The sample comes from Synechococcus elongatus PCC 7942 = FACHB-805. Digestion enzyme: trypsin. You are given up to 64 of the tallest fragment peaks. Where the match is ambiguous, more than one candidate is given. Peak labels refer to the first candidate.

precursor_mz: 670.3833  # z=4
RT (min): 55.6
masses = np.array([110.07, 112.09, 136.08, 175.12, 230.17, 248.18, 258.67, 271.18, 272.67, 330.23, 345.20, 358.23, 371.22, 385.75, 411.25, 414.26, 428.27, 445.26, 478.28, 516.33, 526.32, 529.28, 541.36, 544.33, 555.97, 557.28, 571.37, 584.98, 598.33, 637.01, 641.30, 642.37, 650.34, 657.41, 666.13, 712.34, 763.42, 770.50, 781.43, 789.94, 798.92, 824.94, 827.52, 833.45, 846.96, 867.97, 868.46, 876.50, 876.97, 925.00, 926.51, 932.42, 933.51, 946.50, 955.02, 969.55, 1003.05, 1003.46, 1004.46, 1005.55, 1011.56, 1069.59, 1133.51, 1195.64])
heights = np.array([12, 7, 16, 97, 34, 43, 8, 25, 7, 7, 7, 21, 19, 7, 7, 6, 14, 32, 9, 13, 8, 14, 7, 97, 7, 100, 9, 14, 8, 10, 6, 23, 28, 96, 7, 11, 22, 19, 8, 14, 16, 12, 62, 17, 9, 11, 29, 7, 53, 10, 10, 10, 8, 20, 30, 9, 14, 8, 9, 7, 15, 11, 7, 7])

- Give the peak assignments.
  175.12 y1 | 428.27 y3 | 541.36 y4 | 271.18 y4²⁺ | 371.22 y6²⁺ | 969.55 y8 | 1195.64 y10 | 598.33 y10²⁺ | 789.94 y14²⁺ | 833.45 y15²⁺ | 555.97 y15³⁺ | 876.97 y16²⁺ | 584.98 y16³⁺ | 926.51 y17²⁺ | 955.02 y18²⁺ | 637.01 y18³⁺ | 1011.56 y19²⁺ | 358.23 b1 | 445.26 b2 | 544.33 b3 | 657.41 b4 | 770.50 b5 | 827.52 b6 | 1069.59 b19²⁺ | 411.25 y3-NH3 | 781.43 y14-NH3²⁺ | 824.94 y15-NH3²⁺ | 867.97 y16-H2O²⁺ | 868.46 y16-NH3²⁺ | 946.50 y18-NH3²⁺ | 1003.05 y19-NH3²⁺ | 526.32 b3-H2O | 330.23 a1 | 516.33 a3 | 666.13 prec-NH3⁴⁺ | 112.09 imm. R-NH3 | 230.17 tag ion

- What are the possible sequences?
  1) [+229.1629]-QSVILGVSSGLGRPEVEAELPRR, 0.99
Apparently also in the isolation window: [+229.1629]-YQELLEAGYAEEHAR, charge 3, m/z 670.00; its peaks: 641.30 y5 | 650.34 b3 | 712.34 y6 | 763.42 b4 | 876.50 b5 | 932.42 y8 | 1003.46 y9 | 1005.55 b6